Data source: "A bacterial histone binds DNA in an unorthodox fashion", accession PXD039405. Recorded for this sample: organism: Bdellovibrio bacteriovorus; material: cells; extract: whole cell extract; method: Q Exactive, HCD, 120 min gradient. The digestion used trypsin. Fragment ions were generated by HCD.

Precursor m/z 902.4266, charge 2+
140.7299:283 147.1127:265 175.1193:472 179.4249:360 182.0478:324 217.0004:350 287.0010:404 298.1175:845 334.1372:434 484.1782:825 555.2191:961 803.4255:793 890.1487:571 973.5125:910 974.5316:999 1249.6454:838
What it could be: {"[Gln->pyro-Glu]-QWEGAFEGLTAGVNWR": 0.90}
Formula: C83H114N22O24; Calculated monoisotopic mass: 1802.8376 Da; Error: +0.6 ppm; Cleavages seen: 6 of 15; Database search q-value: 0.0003; Species: Escherichia coli
Peak identities: y1 175.1193, y7 803.4255, y9 973.5125, y11 1249.6454, b2 298.1175, b4 484.1782, b5 555.2191, internal FEG 334.1372